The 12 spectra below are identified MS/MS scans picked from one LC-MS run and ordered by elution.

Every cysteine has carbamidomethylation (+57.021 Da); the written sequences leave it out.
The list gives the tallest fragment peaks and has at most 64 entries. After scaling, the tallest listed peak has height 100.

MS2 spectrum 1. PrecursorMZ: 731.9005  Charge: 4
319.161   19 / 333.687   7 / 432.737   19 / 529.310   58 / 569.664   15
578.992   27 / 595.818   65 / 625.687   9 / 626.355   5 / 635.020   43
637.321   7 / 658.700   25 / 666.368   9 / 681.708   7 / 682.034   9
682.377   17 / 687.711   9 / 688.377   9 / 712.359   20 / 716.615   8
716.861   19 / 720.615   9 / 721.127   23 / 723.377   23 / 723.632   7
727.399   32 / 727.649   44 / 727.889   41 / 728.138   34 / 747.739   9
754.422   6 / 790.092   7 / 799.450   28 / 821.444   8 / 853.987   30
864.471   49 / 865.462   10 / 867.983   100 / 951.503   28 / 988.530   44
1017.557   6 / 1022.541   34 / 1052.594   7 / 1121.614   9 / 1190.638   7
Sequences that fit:
1. RGHSAQIAKPIRPGQHPAASPTHPGTVR (fairly confident)
Modified residues: none
Intensity explained: 68%
Bonds covered: 10 of 27
Protein match: Kinesin-1 heavy chain (Kif5b, Q61768)
Peak identities: y5 529.310, y6 666.368, y6++ 333.687, y8 864.471, y8++ 432.737, y9 951.503, y10 1022.541, y12 1190.638, y12++ 595.818, y19++ 988.530, y20++ 1052.594, b6 637.321, b6++ 319.161, b8 821.444, b15++ 799.450, b16++ 867.983, b16+++ 578.992, b18+++ 635.020, b19+++ 658.700, b20+++ 687.711, b22-NH3++ 1121.614, precursor-H2O++++ 727.399, precursor-NH3++++ 727.649

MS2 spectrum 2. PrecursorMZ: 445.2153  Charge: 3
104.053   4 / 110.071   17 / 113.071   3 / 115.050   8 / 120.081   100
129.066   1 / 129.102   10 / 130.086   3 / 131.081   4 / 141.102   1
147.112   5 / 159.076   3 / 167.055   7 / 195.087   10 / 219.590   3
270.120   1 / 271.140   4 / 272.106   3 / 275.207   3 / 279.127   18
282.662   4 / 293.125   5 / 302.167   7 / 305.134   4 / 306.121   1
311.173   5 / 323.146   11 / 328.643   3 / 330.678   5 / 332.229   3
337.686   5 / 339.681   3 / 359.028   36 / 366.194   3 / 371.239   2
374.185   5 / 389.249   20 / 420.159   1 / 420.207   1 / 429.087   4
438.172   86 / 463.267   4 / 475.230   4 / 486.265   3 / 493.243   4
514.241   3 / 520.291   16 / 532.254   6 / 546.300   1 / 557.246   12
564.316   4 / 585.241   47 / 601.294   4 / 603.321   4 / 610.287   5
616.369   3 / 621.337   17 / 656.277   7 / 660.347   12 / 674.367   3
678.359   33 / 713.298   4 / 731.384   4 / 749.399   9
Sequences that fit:
1. HGQDFAGTMK[GG]K (confident)
Modified residues: a diglycine remnant of ubiquitin on K10
Intensity explained: 79%
Bonds covered: 9 of 10
Protein match: Proto-oncogene vav (Vav1, P27870)
Peak identities: y1 147.112, y2 389.249, y3 520.291, y4 621.337, y4++ 311.173, y5 678.359, y5++ 339.681, y6 749.399, b2 195.087, b3 323.146, b4 438.172, b4++ 219.590, b5 585.241, b5++ 293.125, b6 656.277, b6++ 328.643, b7 713.298, y1-H2O 129.102, y1-NH3 130.086, y2-H2O 371.239, y4-H2O 603.321, y4-H2O++ 302.167, y5-H2O 660.347, y5-H2O++ 330.678, y6-H2O 731.384, y6-H2O++ 366.194, b3-H2O 305.134, b3-NH3 306.121, b4-H2O 420.159, a5 557.246, internal-AG 129.066, internal-GT-CO 131.081, internal-GT 159.076, internal-MK[GG] 374.185, internal-TMK[GG] 475.230, internal-GTMK[GG] 532.254, immonium M 104.053, immonium H 110.071, immonium F 120.081

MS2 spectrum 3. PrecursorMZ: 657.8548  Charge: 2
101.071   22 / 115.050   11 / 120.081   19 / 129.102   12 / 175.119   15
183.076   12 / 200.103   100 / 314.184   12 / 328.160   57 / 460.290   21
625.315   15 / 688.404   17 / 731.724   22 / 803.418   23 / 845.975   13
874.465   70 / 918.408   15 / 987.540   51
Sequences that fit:
1. AQQLADVEAK[GG]K (fairly confident)
Modified residues: a diglycine remnant of ubiquitin on K10
Intensity explained: 78%
Bonds covered: 6 of 10
Protein match: Major vault protein (Mvp, Q9EQK5)
Peak identities: y3 460.290, y5 688.404, y6 803.418, y7 874.465, y8 987.540, b2 200.103, b3 328.160, y1-H2O 129.102, b2-NH3 183.076, internal-AK[GG] 314.184, immonium Q 101.071

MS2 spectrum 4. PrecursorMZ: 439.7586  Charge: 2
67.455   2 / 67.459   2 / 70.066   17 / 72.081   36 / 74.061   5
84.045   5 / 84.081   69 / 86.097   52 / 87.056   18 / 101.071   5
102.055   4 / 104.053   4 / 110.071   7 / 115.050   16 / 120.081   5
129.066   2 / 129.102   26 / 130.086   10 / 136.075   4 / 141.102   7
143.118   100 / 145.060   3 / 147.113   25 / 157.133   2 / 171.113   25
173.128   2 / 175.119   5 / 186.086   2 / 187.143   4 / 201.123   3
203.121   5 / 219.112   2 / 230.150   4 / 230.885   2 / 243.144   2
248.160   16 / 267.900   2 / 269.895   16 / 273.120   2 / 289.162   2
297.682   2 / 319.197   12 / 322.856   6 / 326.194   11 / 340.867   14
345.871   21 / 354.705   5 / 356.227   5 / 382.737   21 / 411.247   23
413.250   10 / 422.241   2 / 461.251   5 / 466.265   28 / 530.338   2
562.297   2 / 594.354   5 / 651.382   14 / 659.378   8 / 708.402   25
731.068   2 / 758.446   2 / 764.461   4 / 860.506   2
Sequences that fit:
1. GLK[GG]FATK (confident)
Modified residues: a diglycine remnant of ubiquitin on K3
Intensity explained: 61%
Bonds covered: 6 of 6
Protein match: Tripeptidyl-peptidase 2 (Tpp2, Q64514)
Peak identities: y1 147.113, y2 248.160, y3 319.197, y4 466.265, y5 708.402, y5++ 354.705, y6++ 411.247, b2 171.113, b3 413.250, y1-H2O 129.102, y1-NH3 130.086, y2-H2O 230.150, a2 143.118, internal-FA 219.112, internal-LK[GG] 356.227, internal-K[GG]FA 461.251, internal-K[GG]FAT 562.297, immonium T 74.061, immonium K-NH3 84.081, immonium L/I 86.097, immonium F 120.081

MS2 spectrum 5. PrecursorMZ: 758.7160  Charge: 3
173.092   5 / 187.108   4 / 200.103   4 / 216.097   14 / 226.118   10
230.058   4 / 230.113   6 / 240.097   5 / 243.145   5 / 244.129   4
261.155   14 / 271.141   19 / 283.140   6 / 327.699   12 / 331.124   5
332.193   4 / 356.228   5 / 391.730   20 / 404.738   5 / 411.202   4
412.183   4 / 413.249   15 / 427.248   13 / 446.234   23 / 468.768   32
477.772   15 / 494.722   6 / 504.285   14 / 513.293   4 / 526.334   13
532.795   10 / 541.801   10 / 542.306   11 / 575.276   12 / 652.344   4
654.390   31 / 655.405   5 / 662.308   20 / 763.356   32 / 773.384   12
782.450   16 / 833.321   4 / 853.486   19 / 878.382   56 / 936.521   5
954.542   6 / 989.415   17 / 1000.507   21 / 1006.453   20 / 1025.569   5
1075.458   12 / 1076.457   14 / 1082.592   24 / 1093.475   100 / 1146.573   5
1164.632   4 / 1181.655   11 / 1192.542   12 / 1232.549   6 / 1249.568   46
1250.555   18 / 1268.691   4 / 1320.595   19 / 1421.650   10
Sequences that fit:
1. IK[GG]GIQQATAGVSQDTSENANK (confident)
Modified residues: a diglycine remnant of ubiquitin on K2
Intensity explained: 86%
Bonds covered: 18 of 20
Protein match: Glucocorticoid receptor (Nr3c1, P06537)
Peak identities: y2 261.155, y3 332.193, y4 446.234, y5 575.276, y6 662.308, y7 763.356, y8 878.382, y9 1006.453, y10 1093.475, y11 1192.542, y12 1249.568, y13 1320.595, y14 1421.650, b2 356.228, b3 413.249, b4 526.334, b5 654.390, b5++ 327.699, b6 782.450, b6++ 391.730, b7 853.486, b7++ 427.248, b8 954.542, b8++ 477.772, b9 1025.569, b9++ 513.293, b10 1082.592, b10++ 541.801, b11 1181.655, b12 1268.691, y2-H2O 243.145, y2-NH3 244.129, y9-NH3 989.415, y9-H2O++ 494.722, y10-H2O 1075.458, y10-NH3 1076.457, y12-NH3 1232.549, b8-H2O 936.521, b8-H2O++ 468.768, b9-H2O++ 504.285, b10-H2O++ 532.795, b11-NH3 1164.632, internal-AT 173.092, internal-VS 187.108, internal-QA 200.103, internal-SQ 216.097, internal-TAG 230.113, internal-SQD 331.124, b10++ 13C 542.306

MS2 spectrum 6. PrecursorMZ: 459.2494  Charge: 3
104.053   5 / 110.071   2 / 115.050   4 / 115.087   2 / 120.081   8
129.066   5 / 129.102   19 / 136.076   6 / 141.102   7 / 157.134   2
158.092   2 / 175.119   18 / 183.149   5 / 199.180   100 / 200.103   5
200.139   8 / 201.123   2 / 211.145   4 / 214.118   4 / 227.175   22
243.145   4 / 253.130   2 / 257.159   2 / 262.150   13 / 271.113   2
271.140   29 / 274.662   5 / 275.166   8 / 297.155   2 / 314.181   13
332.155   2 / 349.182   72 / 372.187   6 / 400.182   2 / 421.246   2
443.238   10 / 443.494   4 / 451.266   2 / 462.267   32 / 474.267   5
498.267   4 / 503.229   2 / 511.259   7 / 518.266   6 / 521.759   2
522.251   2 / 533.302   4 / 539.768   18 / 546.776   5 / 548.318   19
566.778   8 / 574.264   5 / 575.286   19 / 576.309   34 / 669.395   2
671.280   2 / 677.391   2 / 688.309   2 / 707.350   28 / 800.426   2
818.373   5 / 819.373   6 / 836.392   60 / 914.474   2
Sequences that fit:
1. LIAK[GG]EMNISSR (confident)
Modified residues: a diglycine remnant of ubiquitin on K4
Intensity explained: 68%
Bonds covered: 9 of 10
Protein match: WD repeat- and FYVE domain-containing protein 4 (Wdfy4, E9Q2M9)
Peak identities: y1 175.119, y2 262.150, y3 349.182, y4 462.267, y5 576.309, y6 707.350, y7 836.392, y8++ 539.768, y9++ 575.286, b2 227.175, b5 669.395, b6 800.426, b7 914.474, y1-NH3 158.092, y3-NH3 332.155, y7-NH3 819.373, y9-NH3++ 566.778, a2 199.180, internal-IS 201.123, internal-AK[GG] 314.181, internal-K[GG]E 372.187, internal-K[GG]EM 503.229, internal-AK[GG]EM 574.264, immonium M 104.053

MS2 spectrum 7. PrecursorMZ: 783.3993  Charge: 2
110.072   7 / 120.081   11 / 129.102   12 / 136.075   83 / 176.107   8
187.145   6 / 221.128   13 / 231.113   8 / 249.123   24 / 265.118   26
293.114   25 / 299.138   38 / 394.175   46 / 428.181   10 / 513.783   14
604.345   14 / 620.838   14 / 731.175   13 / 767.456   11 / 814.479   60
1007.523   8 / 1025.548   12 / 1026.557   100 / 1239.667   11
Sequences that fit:
1. YYTLEEIQK[GG]HK (fairly confident)
Modified residues: a diglycine remnant of ubiquitin on K9
Intensity explained: 33%
Bonds covered: 4 of 10
Protein match: Cytochrome b5 (Cyb5a, P56395)
Peak identities: y5 767.456, y7 1025.548, y9 1239.667, b3 428.181, y1-H2O 129.102, y7-H2O 1007.523, a2 299.138, immonium H 110.072, immonium Y 136.075

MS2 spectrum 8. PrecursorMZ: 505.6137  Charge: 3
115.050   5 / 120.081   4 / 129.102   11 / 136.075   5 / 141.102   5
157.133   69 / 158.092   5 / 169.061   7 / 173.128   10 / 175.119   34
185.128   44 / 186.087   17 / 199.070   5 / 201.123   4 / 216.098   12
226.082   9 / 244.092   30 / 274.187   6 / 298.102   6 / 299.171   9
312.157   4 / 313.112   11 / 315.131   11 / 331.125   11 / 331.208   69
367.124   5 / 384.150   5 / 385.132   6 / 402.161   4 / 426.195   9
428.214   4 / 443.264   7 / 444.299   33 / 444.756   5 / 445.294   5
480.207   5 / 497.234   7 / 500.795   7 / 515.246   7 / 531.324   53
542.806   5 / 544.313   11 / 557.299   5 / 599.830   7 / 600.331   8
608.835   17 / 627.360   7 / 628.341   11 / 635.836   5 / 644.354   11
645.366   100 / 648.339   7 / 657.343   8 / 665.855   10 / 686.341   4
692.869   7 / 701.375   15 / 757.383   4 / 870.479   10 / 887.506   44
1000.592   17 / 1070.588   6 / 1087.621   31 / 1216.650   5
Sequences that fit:
1. IANESLK[GG]NSLGVR (confident)
Modified residues: a diglycine remnant of ubiquitin on K7
Intensity explained: 79%
Bonds covered: 11 of 12
Peak identities: y1 175.119, y2 274.187, y3 331.208, y5 531.324, y6 645.366, y7 887.506, y8 1000.592, y8++ 500.795, y9 1087.621, y9++ 544.313, y10++ 608.835, y11++ 665.855, y12++ 701.375, b2 185.128, b3 299.171, b4 428.214, b5 515.246, y1-NH3 158.092, y6-H2O 627.360, y9-NH3 1070.588, y10-H2O++ 599.830, y11-NH3++ 657.343, y12-NH3++ 692.869, b5-H2O 497.234, a2 157.133, internal-SL-CO 173.128, internal-AN 186.087, internal-SL 201.123, internal-NE-CO 216.098, internal-NE-H2O 226.082, internal-NE 244.092, internal-NES-H2O 313.112, internal-ANE 315.131, internal-NES 331.125, internal-ANES 402.161, internal-SLK[GG] 443.264, internal-SLK[GG]N 557.299, y10-H2O++ 13C 600.331

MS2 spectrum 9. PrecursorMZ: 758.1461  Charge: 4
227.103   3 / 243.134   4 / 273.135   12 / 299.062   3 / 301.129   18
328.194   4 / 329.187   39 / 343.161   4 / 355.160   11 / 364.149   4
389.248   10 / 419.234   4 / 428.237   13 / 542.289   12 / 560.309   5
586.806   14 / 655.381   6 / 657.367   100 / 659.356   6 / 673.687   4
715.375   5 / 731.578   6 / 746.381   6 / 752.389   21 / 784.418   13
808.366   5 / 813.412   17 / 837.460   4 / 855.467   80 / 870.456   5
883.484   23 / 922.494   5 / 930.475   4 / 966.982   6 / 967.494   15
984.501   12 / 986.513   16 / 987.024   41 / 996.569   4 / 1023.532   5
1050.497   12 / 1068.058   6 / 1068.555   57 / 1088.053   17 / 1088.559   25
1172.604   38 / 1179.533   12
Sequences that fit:
1. AKQDVIEVIEK[GG]AHNNELEPTPGNTLR (fairly confident)
Modified residues: a diglycine remnant of ubiquitin on K11
Intensity explained: 56%
Bonds covered: 12 of 25
Protein match: DNA-directed RNA polymerase II subunit RPB1 (Polr2a, P08775)
Peak identities: y3 389.248, y5 560.309, y6 657.367, y6++ 329.187, y8 855.467, y8++ 428.237, y9 984.501, b3 328.194, b5 542.289, b6 655.381, b7 784.418, b8 883.484, b9 996.569, b16++ 966.982, b17++ 1023.532, b18++ 1088.053, y8-H2O 837.460, y8-H2O++ 419.234, y9-NH3 967.494, internal-EP 227.103, internal-IE 243.134, internal-QDV 343.161, b18++ 13C 1088.559

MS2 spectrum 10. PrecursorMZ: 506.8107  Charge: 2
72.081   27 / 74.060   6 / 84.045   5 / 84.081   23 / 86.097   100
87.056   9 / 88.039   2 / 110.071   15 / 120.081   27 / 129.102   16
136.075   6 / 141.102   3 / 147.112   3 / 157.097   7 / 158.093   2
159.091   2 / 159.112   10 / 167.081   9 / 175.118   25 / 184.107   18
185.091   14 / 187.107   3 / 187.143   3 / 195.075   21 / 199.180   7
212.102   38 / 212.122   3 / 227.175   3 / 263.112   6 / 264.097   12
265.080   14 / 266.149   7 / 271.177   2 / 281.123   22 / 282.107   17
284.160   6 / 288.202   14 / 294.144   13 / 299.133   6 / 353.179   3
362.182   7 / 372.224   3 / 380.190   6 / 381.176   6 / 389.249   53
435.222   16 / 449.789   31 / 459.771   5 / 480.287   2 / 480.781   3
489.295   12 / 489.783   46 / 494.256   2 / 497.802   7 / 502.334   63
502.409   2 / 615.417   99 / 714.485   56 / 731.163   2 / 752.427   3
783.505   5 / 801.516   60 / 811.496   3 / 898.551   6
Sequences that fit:
1. NPSVLLTLR (confident)
Modified residues: none
Intensity explained: 74%
Bonds covered: 8 of 8
Protein match: Xaa-Pro dipeptidase (Pepd, Q11136)
Peak identities: y1 175.118, y2 288.202, y3 389.249, y4 502.334, y5 615.417, y6 714.485, y7 801.516, y8++ 449.789, b2 212.102, b3 299.133, y1-NH3 158.093, y2-NH3 271.177, y3-NH3 372.224, y7-H2O 783.505, b2-NH3 195.075, b3-H2O 281.123, b3-NH3 282.107, b4-H2O 380.190, b4-NH3 381.176, b5-NH3 494.256, a1 87.056, a2 184.107, precursor-H2O++ 497.802, internal-PS-CO 157.097, internal-SV-CO 159.112, internal-PS-H2O 167.081, internal-PS 185.091, internal-SV 187.107, internal-LL-CO 199.180, internal-LL 227.175, internal-PSV-H2O 266.149, internal-PSV 284.160, immonium V 72.081, immonium T 74.060, immonium L/I 86.097

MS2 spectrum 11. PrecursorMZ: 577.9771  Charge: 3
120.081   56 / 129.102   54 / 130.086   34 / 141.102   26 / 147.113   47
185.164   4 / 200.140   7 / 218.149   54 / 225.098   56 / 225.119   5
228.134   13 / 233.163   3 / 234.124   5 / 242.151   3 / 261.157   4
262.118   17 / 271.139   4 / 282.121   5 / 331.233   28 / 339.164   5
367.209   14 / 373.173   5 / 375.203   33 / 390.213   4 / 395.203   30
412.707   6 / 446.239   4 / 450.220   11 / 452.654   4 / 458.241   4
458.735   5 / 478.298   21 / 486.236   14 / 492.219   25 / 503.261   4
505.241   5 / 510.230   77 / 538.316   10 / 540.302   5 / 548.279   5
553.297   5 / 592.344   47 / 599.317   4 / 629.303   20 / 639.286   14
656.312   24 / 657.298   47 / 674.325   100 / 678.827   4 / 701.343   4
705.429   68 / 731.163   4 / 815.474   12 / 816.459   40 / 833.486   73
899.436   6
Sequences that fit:
1. HSGIDFK[GG]QLNFLAK (confident)
Modified residues: a diglycine remnant of ubiquitin on K7
Intensity explained: 80%
Bonds covered: 12 of 13
Protein match: Scaffold protein ILK (Ilk, O55222)
Peak identities: y1 147.113, y2 218.149, y3 331.233, y4 478.298, y5 592.344, y6 705.429, y7 833.486, y8++ 538.316, b2 225.098, b3 282.121, b4 395.203, b5 510.230, b6 657.298, b7 899.436, b7++ 450.220, b11++ 701.343, y1-H2O 129.102, y1-NH3 130.086, y2-H2O 200.140, y7-NH3 816.459, b5-H2O 492.219, b6-H2O 639.286, b8-H2O++ 505.241, a4 367.209, a6 629.303, internal-LN 228.134, internal-FL-CO 233.163, internal-NF-CO 234.124, internal-QL 242.151, internal-FL 261.157, internal-NF 262.118, internal-SGID 373.173, internal-LNF 375.203, internal-FK[GG] 390.213, internal-NFLA 446.239, internal-QLNF 503.261, immonium F 120.081

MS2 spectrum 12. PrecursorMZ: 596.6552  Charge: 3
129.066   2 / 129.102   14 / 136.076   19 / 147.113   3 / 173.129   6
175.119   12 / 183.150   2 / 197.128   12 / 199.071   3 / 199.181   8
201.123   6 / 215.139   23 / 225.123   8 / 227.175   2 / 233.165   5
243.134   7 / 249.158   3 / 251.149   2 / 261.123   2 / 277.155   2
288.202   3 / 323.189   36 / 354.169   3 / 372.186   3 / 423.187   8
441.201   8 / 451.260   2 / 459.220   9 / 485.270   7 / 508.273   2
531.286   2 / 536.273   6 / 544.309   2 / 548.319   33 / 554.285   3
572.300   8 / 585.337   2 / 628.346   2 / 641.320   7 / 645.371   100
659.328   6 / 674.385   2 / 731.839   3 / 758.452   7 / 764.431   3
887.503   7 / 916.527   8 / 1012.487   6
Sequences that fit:
1. ELESLSK[GG]ELPPYLR (confident)
Modified residues: a diglycine remnant of ubiquitin on K7
Intensity explained: 79%
Bonds covered: 10 of 13
Protein match: Ubiquitin/ISG15-conjugating enzyme E2 L6 (Ube2l6, Q9QZU9)
Peak identities: y1 175.119, y2 288.202, y3 451.260, y4 548.319, y5 645.371, y5++ 323.189, y6 758.452, y7 887.503, b2 243.134, b5 572.300, b6 659.328, y4-NH3 531.286, y5-NH3 628.346, b2-H2O 225.123, b3-H2O 354.169, b4-H2O 441.201, b5-H2O 554.285, b6-H2O 641.320, b8-H2O 1012.487, a2 215.139, internal-SL-CO 173.129, internal-SL 201.123, internal-YL-CO 249.158, internal-PY 261.123, internal-YL 277.155, internal-K[GG]E 372.186, internal-SK[GG]E 459.220, internal-K[GG]EL 485.270, immonium Y 136.076

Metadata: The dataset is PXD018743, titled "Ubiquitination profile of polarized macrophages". This sample is of Mus musculus origin. The study profiles protein ubiquitination in mouse macrophages polarized by different stimuli. Macrophages treated with PBS (control), LPS (pro-inflammatory) or IL-4 (alternative stimulation) were subjected to ubiquitin-remnant (K-ε-GG) peptide enrichment and label-free LC-MS/MS, one run per condition. The protease used was trypsin. How were the spectra acquired? On Q Exactive, using HCD.